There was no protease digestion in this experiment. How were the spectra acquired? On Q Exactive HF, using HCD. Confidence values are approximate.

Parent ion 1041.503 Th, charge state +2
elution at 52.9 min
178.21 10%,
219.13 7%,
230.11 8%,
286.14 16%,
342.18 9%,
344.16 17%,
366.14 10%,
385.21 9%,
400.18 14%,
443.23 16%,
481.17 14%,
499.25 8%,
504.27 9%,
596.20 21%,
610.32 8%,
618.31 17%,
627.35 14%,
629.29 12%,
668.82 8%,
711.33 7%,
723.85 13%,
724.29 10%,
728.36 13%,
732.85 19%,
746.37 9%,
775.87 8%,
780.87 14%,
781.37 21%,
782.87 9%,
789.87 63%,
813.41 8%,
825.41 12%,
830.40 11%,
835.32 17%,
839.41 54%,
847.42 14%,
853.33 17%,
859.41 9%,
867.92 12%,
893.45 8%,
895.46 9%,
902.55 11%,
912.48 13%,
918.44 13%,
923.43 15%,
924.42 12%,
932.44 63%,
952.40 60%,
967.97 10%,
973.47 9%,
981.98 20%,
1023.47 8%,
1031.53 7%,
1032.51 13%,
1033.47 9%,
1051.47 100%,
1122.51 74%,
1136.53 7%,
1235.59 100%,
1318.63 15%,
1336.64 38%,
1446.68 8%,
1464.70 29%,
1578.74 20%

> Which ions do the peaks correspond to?
  219.13 y(2)
  230.11 TQ internal
  286.14 VGE internal
  342.18 QNV internal
  344.16 TQN internal
  366.14 b(3)
  385.21 VGEV internal
  400.18 NVGE internal
  443.23 TQNV internal
  481.17 b(4)
  504.27 y(5)
  596.20 b(5)
  618.31 y(6)
  668.82 b(12)++
  723.85 b(13)-H2O++
  724.29 b(6)
  728.36 y(7)-H2O
  732.85 b(13)++
  746.37 y(7)
  780.87 b(14)-H2O++
  781.37 b(14)-NH3++
  789.87 b(14)++
  835.32 b(7)-H2O
  839.41 b(15)++
  847.42 y(8)
  853.33 b(7)
  859.41 b(16)-NH3++
  867.92 b(16)++
  923.43 b(17)-H2O++
  932.44 b(17)++
  952.40 b(8)
  973.47 b(18)-NH3++
  981.98 b(18)++
  1023.47 a(9)
  1031.53 y(10)
  1032.51 prec-H2O++
  1051.47 b(9)
  1122.51 b(10)
  1235.59 b(11)
  1318.63 b(12)-H2O
  1336.64 b(12)
  1446.68 b(13)-H2O
  1464.70 b(13)
  1578.74 b(14)

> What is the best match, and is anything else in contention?
(+42.01)-ADHDDKEVVALTQNVGEVT (confidence 99%)